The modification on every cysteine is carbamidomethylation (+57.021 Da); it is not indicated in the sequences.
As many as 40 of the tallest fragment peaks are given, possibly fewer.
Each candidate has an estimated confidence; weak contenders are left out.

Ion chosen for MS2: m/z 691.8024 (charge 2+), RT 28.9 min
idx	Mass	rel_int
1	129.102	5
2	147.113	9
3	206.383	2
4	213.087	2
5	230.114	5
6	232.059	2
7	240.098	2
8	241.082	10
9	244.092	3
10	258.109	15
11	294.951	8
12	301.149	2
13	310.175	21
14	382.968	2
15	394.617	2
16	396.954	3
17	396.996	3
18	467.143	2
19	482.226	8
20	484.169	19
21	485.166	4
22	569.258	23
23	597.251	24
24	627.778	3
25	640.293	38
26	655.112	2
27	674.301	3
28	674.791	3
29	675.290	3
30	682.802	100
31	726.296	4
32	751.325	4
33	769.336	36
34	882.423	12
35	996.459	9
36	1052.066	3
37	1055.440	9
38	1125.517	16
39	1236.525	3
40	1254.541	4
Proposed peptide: QEENLEASGDYK [90%]
Mods: none
Elemental formula: C57H87N15O25
Error: -6.9 ppm
Matched intensity: 88%
Bonds covered: 10 of 11
Measured neutral mass: 1381.590 Da
Residues the ladder does not order: G9-D10
Fragment ions:
- 129.102: y1-H2O
- 147.113: y1
- 230.114: a2
- 240.098: b2-H2O
- 241.082: b2-NH3
- 244.092: int EN
- 258.109: b2
- 310.175: y2
- 482.226: y4
- 484.169: b4-NH3
- 569.258: y5
- 597.251: b5-NH3
- 627.778: y11^2+
- 640.293: y6
- 682.802: parent-H2O^2+
- 726.296: b6-NH3
- 751.325: y7-H2O
- 769.336: y7
- 882.423: y8
- 996.459: y9
- 1055.440: b10-H2O
- 1125.517: y10
- 1254.541: y11

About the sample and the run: Taxon: Homo sapiens. Which fragmentation method? HCD.